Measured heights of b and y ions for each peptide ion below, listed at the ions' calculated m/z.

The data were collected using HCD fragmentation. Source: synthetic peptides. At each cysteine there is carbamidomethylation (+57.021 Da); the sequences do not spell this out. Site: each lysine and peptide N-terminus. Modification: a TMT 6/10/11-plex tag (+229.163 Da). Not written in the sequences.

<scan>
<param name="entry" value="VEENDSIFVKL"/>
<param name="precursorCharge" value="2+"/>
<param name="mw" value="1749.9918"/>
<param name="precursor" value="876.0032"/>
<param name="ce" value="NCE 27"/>
<mzs>810.4559 816.3937 935.6127 489.3598 735.4966 329.2386 458.2812 1262.6466 1422.7678 587.3238 1016.5098 588.4282 1164.6826 1163.5781 903.4257 1293.7252 701.3668 1050.6396</mzs>
<intensities>100 57 44 34 26 25 18 18 18 15 14 13 13 10 9 8 5 5</intensities>
<label>"b10++" "b5" "y6" "y2" "y4" "b1" "b2" "b9" "y10" "b3" "b7" "y3" "y8" "b8" "b6" "y9" "b4" "y7"</label>
</scan>

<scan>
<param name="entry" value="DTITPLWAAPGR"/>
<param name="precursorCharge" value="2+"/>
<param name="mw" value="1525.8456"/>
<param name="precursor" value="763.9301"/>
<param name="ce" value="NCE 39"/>
<mzs>345.1971 660.3766 446.2448 867.4835 329.1932 559.3289 870.5134 1182.6630 175.1190 968.5312 400.2303 471.2674 657.3467 1127.6299 1081.6152 1056.5928 1198.6670 541.3113 770.4308 232.1404 757.4293 434.2454</mzs>
<intensities>100 99 82 74 72 69 68 49 42 32 30 30 19 19 18 13 11 9 5 4 4 1</intensities>
<label>"b1" "b4" "b2" "y8" "y3" "b3" "b6" "y11" "y1" "y9" "y4" "y5" "y6" "b8" "y10" "b7" "b9" "y10++" "y7" "y2" "b5" "y8++"</label>
</scan>

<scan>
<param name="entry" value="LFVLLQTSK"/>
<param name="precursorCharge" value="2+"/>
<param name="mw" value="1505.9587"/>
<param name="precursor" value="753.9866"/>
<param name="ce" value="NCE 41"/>
<mzs>490.3227 343.2543 589.3911 702.4752 564.3555 463.3078 692.4140 376.2757 805.4981 815.5592 918.5822 943.6178 1017.6506 1164.7190 1044.6655</mzs>
<intensities>100 84 79 53 35 30 27 26 26 19 18 8 7 7 2</intensities>
<label>"b2" "b1" "b3" "b4" "y3" "y2" "y4" "y1" "y5" "b5" "y6" "b6" "y7" "y8" "b7"</label>
</scan>

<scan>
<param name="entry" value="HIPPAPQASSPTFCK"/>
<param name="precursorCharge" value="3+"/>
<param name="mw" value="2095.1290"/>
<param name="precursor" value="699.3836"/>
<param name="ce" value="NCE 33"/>
<mzs>480.3132 881.4752 745.4558 485.7872 367.2291 441.2413 536.3064 376.2757 683.3748 373.2315 521.3058 289.1866 784.4225 968.5073 1055.5393 421.7579 676.3475 1126.5764 484.7573 808.9188 577.3660 337.7130 342.1910 564.8218 240.6602 392.7149 842.5086 1041.6042 1254.6350 1351.6877</mzs>
<intensities>100 58 51 35 29 29 27 21 21 20 19 17 12 12 12 7 7 7 6 5 4 3 3 3 2 2 2 1 1 1</intensities>
<label>"b2" "y5" "b5" "b7++" "b1" "y5++" "y2" "y1" "y3" "b5++" "b8++" "b3++" "y4" "y6" "y7" "b6++" "y10++" "y8" "y6++" "y13++" "b3" "b4++" "y3++" "b9++" "b2++" "y4++" "b6" "b8" "y9" "y10"</label>
</scan>

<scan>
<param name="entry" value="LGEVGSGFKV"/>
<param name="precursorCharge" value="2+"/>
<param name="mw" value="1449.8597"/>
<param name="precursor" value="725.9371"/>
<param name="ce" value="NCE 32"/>
<mzs>343.2543 529.3184 628.3867 823.4875 475.3441 922.5559 1108.6200 400.2757 679.4340 766.4661 667.3976 685.4082 772.4402 976.5301 622.4125 829.4617 554.8137 1051.5985</mzs>
<intensities>100 93 56 50 32 26 25 23 22 16 13 13 12 10 9 9 7 4</intensities>
<label>"b1" "b3" "b4" "y6" "y2" "y7" "y9" "b2" "y4" "y5" "b9++" "b5" "b6" "b8" "y3" "b7" "y9++" "y8"</label>
</scan>

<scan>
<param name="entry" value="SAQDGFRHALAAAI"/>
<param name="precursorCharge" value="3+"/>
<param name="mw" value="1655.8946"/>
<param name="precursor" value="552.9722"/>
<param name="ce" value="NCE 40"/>
<mzs>600.3096 564.7910 692.3702 656.8516 132.1019 727.8887 496.2616 631.3249 203.1390 516.2979 317.2022 763.4073 388.2393 835.4147 688.3463 991.5159</mzs>
<intensities>100 65 64 60 32 30 27 26 19 14 5 5 4 3 2 2</intensities>
<label>"b9++" "b8++" "b11++" "b10++" "y1" "b12++" "b7++" "b4" "y2" "b3" "b1" "b13++" "b2" "b6" "b5" "b7"</label>
</scan>

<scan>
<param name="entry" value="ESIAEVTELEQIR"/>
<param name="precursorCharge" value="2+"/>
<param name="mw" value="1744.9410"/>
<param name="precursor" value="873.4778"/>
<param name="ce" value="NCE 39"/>
<mzs>759.4086 446.2448 359.2128 175.1190 858.4770 559.3289 630.3660 1387.7427 658.3882 1187.6266 416.2616 987.5469 1088.5673 1116.5895 888.4785 959.5247 288.2030 1300.7107 1201.6514 1330.6940 545.3042 787.4308</mzs>
<intensities>100 87 78 62 61 52 46 46 45 45 42 35 35 27 26 21 17 17 14 14 12 10</intensities>
<label>"b5" "b2" "b1" "y1" "b6" "b3" "b4" "y12" "y5" "y10" "y3" "y8" "b8" "y9" "y7" "b7" "y2" "y11" "b9" "b10" "y4" "y6"</label>
</scan>

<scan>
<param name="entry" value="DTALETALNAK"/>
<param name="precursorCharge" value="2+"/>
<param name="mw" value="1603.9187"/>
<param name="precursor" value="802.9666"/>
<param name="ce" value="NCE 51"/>
<mzs>345.1971 517.2819 446.2448 630.3660 759.4086 376.2757 447.3128 860.4563 561.3558 931.4934 674.4398 745.4769</mzs>
<intensities>100 95 86 45 39 25 13 13 9 4 3 1</intensities>
<label>"b1" "b3" "b2" "b4" "b5" "y1" "y2" "b6" "y3" "b7" "y4" "y5"</label>
</scan>

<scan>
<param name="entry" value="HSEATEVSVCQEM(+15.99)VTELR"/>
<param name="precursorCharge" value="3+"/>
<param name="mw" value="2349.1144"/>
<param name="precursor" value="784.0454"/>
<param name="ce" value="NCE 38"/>
<mzs>884.4312 442.7192 654.3409 288.2030 175.1190 583.3038 327.6741 518.2933 755.3885 367.2291 378.1979 292.1555 617.3617 983.4995 417.2456 454.2611 1070.5316 893.4397 764.3971 492.2534 535.7694 1181.5289 1021.4983 1169.6000 227.6342 591.2681</mzs>
<intensities>100 80 63 62 57 54 49 49 45 39 38 37 29 26 25 20 20 17 16 14 14 13 11 5 4 4</intensities>
<label>"b6" "b6++" "b4" "y2" "y1" "b3" "b4++" "y4" "b5" "b1" "b5++" "b3++" "y5" "b7" "y3" "b2" "b8" "y7" "y6" "b7++" "b8++" "y9" "y8" "b9" "b2++" "y9++"</label>
</scan>

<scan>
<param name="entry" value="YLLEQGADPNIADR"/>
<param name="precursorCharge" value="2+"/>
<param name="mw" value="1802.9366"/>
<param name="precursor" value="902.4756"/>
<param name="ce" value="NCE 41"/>
<mzs>685.3628 393.2336 175.1190 506.3176 619.4017 748.4443 1119.5884 876.5028 361.1830 474.2671 933.5243 290.1459 588.3100 928.4483 1004.5614 1185.5494</mzs>
<intensities>100 48 46 35 17 14 7 5 4 4 4 3 2 2 2 1</intensities>
<label>"y6" "b1" "y1" "b2" "b3" "b4" "b8" "b5" "y3" "y4" "b6" "y2" "y5" "y9" "b7" "y11"</label>
</scan>

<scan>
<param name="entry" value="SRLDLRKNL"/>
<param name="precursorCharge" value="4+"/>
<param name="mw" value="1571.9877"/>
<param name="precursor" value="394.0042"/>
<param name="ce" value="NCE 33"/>
<mzs>351.2108 436.7976 380.2556 473.3033 494.3111 237.1553 407.7528 550.8531 485.8034 132.1019 317.2022 324.2047 443.2906 603.4027 293.6974</mzs>
<intensities>100 71 35 18 15 11 7 6 4 3 3 3 3 3 1</intensities>
<label>"b4++" "y5++" "y4++" "b2" "y6++" "b2++" "b5++" "y7++" "b6++" "y1" "b1" "b6+++" "b7+++" "y3" "b3++"</label>
</scan>

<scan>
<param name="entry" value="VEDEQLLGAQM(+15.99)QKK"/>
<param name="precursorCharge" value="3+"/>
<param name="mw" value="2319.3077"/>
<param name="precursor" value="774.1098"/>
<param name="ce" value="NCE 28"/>
<mzs>573.3082 329.2386 632.8760 874.5107 376.2757 458.2812 568.8467 830.4093 943.4934 431.2997 689.4180 702.3508 996.5454</mzs>
<intensities>100 60 60 60 40 40 40 40 40 20 20 20 20</intensities>
<label>"b3" "b1" "y7++" "y11++" "y1" "b2" "y5++" "b5" "b6" "y3++" "y8++" "b4" "y13++"</label>
</scan>